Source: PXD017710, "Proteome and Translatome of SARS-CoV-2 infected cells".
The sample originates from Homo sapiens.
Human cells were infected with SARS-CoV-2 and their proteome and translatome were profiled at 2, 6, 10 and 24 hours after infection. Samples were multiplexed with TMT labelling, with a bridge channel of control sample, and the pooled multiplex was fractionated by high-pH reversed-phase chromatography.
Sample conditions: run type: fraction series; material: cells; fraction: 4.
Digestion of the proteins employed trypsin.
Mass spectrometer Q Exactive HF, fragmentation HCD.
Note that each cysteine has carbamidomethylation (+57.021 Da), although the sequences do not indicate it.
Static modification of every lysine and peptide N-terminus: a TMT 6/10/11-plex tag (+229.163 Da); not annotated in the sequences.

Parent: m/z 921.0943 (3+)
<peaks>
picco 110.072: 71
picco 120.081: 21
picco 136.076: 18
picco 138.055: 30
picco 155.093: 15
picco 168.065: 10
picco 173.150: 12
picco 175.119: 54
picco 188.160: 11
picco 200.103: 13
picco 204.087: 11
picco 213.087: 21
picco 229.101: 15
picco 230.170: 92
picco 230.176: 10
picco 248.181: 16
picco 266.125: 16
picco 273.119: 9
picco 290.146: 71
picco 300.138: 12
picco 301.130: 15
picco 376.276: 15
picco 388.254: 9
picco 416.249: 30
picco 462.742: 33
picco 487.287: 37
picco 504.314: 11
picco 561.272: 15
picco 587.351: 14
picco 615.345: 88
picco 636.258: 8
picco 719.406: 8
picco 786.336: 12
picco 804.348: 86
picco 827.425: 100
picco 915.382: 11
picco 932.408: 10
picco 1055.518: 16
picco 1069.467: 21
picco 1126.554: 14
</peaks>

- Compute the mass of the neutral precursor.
  Neutral mass: 2760.261 Da; formula: (m/z − 1.00728) × 3.

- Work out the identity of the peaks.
  827.425 -> b5, 230.170 -> whole tag, 615.345 -> b3, 804.348 -> y8, 290.146 -> y2, 110.072 -> H immonium, 175.119 -> y1, 487.287 -> b2, 416.249 -> b1, 213.087 -> PD internal, 1069.467 -> y10, 120.081 -> F immonium, 136.076 -> Y immonium, 266.125 -> HQ internal, 1055.518 -> b7, 229.101 -> PM internal, 301.130 -> YH internal, 1126.554 -> b8, 587.351 -> a3, 200.103 -> AQ internal, 786.336 -> y8-H2O, 300.138 -> PMA internal, 915.382 -> y9-NH3, 932.408 -> y9, 388.254 -> a1, 273.119 -> y2-NH3, 636.258 -> y6

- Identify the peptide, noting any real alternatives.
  {"WAQPDPMAQAGFYHQPASSGDDR": "99%"}